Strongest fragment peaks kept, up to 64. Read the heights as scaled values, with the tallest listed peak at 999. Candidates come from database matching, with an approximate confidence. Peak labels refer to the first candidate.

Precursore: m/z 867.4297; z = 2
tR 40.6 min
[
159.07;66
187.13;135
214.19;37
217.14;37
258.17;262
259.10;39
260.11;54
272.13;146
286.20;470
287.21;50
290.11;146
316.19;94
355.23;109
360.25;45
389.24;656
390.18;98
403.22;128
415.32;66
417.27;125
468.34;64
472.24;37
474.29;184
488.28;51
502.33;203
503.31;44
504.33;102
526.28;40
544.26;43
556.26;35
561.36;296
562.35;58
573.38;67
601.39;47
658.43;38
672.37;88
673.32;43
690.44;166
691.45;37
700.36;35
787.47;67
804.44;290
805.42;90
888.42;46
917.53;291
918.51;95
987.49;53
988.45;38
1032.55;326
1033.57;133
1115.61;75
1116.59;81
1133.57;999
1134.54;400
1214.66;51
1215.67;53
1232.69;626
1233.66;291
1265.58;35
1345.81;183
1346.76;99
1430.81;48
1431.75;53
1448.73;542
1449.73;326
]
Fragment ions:
360.25,y3 +NVK
417.27,y4 +G
504.33,y5 +S
561.36,y6 +G
690.44,y7 +E
804.44,y8 +N
917.53,y9 +L
1032.55,y10 +D
1133.57,y11 +T
1232.69,y12 +V
1345.81,y13 +I
1448.73,y14 +C
286.20,b2 +VW
389.24,b3 +C
502.33,b4 +I
601.39,b5 +V
544.26,y6-NH3
672.37,y7-H2O
787.47,y8-NH3
1115.61,y11-H2O
1116.59,y11-NH3
1214.66,y12-H2O
1215.67,y12-NH3
1430.81,y14-H2O
1431.75,y14-NH3
258.17,a2
474.29,a4
573.38,a5
159.07,Imm-W
390.18,b3+i
503.31,b4+i
562.35,y6+i
691.45,y7+i
805.42,y8+i
918.51,y9+i
1033.57,y10+i
1134.54,y11+i
1233.66,y12+i
1346.76,y13+i
1449.73,y14+i
Proposed sequence: VWCIVTDLNEGSGNVK (almost certain, 99%)
Modifications: none | Share of listed intensity explained: 84% | Observed mass: 1732.845 Da | Order not fixed by the main ion series: V1-W2, N14-K16

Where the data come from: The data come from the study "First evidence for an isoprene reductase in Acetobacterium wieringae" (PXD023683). The proteins underwent trypsin digestion. How were the spectra acquired? On Orbitrap Fusion Lumos, using HCD. Fragments were measured at unit resolution, so match them within 0.5 m/z.